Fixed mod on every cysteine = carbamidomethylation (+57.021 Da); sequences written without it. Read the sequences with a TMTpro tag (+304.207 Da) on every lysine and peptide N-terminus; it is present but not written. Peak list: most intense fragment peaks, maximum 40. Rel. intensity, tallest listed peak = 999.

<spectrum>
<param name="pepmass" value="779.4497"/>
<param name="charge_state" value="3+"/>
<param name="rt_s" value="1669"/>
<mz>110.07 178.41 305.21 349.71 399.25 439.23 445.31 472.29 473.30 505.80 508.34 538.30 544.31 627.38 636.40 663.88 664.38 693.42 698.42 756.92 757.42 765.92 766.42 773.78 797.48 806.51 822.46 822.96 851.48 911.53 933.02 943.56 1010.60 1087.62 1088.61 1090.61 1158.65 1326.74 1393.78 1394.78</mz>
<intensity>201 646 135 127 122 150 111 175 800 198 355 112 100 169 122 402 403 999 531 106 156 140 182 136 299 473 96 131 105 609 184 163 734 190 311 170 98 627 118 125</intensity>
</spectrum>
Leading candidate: PAPGAVNVPAAGSHLGQGK
Estimated confidence: 99%
Mods: only the fixed ones; Molecular formula: C91[13C]14H172N26[15N]4O29; Calculated mass: 2335.3258 Da; Share of listed intensity explained: 83%; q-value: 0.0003; Protein: G2 and S phase-expressed protein 1 (GTSE1, Q9NYZ3); Residues: 283-301; Precursor neutral mass: 2335.327 Da; Stretches of unproven order: P1-A2, P3-G4, P9-A10, G12-S13, G18-K19
Peak labels: 693.42 [y4], 473.30 [b2], 1010.60 [b8], 1326.74 [y11], 911.53 [b7], 698.42 [b5], 806.51 [y5], 664.38 [y11^2+ isotope], 663.88 [y11^2+], 508.34 [y2], 797.48 [b6], 110.07 [imm(H)], 1087.62 [y8], 766.42 [b14^2+ isotope], 472.29 [y6^2+], 627.38 [b4], 943.56 [y6], 757.42 [b14-H2O^2+ isotope], 439.23 [int PGAVN], 765.92 [b14^2+], 773.78 [precursor-NH3^3+], 305.21 [intact tag], 822.96 [b15^2+ isotope], 1394.78 [b13 isotope], 636.40 [y3], 1393.78 [b13], 538.30 [int PGAVNV], 445.31 [a2], 756.92 [b14-H2O^2+], 544.31 [y8^2+], 1158.65 [y9], 822.46 [b15^2+]

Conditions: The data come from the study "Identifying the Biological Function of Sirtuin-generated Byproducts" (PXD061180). Taxonomy: Homo sapiens. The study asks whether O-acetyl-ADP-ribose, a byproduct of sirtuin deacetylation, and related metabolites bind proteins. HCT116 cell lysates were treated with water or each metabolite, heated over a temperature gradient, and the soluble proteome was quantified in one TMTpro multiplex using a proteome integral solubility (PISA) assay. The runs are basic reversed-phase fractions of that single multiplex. Sample details: strain: HCT116; material: cell lysate; extract: soluble fraction after 48-58 °C heat gradient; multiplexed treatments: water control, O-acetyl-ADP-ribose, ADP-ribose, nicotinamide, NAD, AMP (1 mM each). The protease here was trypsin. The mass spectrometer used was Orbitrap Fusion Lumos, with HCD as the fragmentation method.